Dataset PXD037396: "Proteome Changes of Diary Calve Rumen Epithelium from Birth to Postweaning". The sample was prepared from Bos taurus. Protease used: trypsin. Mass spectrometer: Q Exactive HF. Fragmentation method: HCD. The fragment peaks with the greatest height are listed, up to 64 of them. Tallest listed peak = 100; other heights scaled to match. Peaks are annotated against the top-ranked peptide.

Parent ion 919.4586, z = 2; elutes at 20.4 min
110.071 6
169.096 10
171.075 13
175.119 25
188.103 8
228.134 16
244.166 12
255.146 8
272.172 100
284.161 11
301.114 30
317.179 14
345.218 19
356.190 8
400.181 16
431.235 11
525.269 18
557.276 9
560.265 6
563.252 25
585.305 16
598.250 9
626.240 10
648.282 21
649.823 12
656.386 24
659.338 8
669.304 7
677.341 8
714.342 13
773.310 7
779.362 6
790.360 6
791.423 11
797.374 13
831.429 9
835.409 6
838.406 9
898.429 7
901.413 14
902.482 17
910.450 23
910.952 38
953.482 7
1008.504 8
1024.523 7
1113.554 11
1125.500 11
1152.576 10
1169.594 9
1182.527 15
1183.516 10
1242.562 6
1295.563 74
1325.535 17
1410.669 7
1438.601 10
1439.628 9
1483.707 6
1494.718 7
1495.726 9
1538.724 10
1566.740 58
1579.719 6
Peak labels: 169.10 b2, 175.12 y1, 255.15 y2-17, 272.17 y2, 585.31 y12^2+, 649.82 y13^2+, 656.39 y5, 669.30 b6, 714.34 y14^2+, 779.36 b8-18, 797.37 b8, 835.41 y16^2+, 910.45 precursor-18^2+, 910.95 precursor-17^2+, 953.48 y9-17, 1024.52 y10-17, 1152.58 y12-17, 1169.59 y12, 1182.53 b13, 1410.67 y14-17, 1538.72 y15-18, 1566.74 b16
Rank 1: APLEEEGAAAGADRVEPR - 0.90
Formula: C76H124N24O29
Theoretical neutral mass: 1836.8966 Da
Precursor error: +3.3 ppm
Share of listed intensity explained: 44%
Backbone bonds with an ion: 8 of 17
Protein match: Tankyrase 1 binding protein 1 (TNKS1BP1, A0A3Q1N4H7)
Species: Bos taurus
Order not fixed by the main ion series: A1-P2, L3-E4, G7-A8, A9-D13, R14-E16